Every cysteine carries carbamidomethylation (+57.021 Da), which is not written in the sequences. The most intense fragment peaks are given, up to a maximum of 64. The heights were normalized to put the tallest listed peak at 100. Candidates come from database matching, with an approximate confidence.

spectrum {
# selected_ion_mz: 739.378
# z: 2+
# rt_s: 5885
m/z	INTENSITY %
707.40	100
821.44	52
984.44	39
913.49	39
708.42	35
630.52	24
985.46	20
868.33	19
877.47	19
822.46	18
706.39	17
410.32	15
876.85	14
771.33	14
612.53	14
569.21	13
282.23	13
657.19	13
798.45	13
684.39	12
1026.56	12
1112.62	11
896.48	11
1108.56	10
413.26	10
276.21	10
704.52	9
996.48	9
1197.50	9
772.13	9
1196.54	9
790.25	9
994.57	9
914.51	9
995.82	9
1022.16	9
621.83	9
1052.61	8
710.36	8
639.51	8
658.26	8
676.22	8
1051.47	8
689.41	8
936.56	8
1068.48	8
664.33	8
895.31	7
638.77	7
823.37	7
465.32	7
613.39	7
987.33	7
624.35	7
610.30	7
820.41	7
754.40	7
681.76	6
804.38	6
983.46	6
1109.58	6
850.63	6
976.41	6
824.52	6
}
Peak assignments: 282.23 y2; 410.32 y3; 610.30 y5; 707.40 y6; 821.44 y7; 984.44 y8; 1112.62 y9; 630.52 y10(2+); 657.19 b5; 771.33 b6; 868.33 b7; 1068.48 b9; 1196.54 b10; 689.41 y6-H2O; 804.38 y7-NH3; 754.40 b6-NH3; 1051.47 b9-NH3; 708.42 y6 iso1; 822.46 y7 iso1; 985.46 y8 iso1
Shortlist:
- FAFQYNPSLQPR(+10), high
Elemental formula: C63[13C]6H98N14[15N]4O18
Monoisotopic mass: 1476.7389 Da
Protein match: Neurofibromin (NF1, P21359)
Organism: Homo sapiens
Observed mass: 1476.741 Da
Order taken from the database: F1-A2, S8-L9, P11-R12

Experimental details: The sample derives from Homo sapiens. Sample details: strain: RPE-1; material: cell lysate; extract: GFP nanotrap immunoprecipitation; silac channels: GFP (light), GFP-SNX3 (medium), GFP-SNX12 (heavy). The proteins underwent trypsin digestion. MS2 spectra: CID, acquired on LTQ Orbitrap Velos. MS2 resolution: low (0.5 m/z tolerance).